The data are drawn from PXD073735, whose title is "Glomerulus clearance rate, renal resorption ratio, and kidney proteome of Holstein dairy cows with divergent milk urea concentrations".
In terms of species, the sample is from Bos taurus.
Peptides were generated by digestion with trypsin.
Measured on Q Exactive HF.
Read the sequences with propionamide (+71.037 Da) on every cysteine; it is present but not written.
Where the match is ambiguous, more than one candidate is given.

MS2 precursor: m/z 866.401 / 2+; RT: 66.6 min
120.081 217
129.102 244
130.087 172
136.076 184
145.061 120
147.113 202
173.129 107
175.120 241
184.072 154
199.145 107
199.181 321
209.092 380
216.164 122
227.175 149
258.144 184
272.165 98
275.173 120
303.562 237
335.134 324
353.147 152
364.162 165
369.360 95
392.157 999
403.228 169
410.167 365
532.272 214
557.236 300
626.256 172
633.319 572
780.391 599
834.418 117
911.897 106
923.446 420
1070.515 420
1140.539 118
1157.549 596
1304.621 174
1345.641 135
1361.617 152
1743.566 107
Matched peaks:
* 120.08 = immonium F
* 129.10 = y1-H2O
* 130.09 = y1-NH3
* 145.06 = internal GS
* 147.11 = y1
* 209.09 = b2-H2O
* 258.14 = y2-NH3
* 275.17 = y2
* 353.15 = b4-H2O
* 403.23 = y3
* 410.17 = b5-H2O
* 532.27 = y4
* 557.24 = b6-H2O
* 633.32 = y5
* 780.39 = y6
* 923.45 = y7
* 1070.52 = y8
* 1157.55 = y9
* 1304.62 = y10
Candidates: {"EPGSGFSFE[+14.0157]FTEQQK": "90%"}
Modified residues: methylation on E9 | Formula: C78H110N18O27 | Calculated mass: 1730.7788 Da | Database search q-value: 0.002 | From protein: Medium-chain specific acyl-CoA dehydrogenase, mitochondrial (ACADM, Q3SZB4) | Residues: 32-46 | Taxon: Bos taurus | Order not shown by the fragments: E1-G5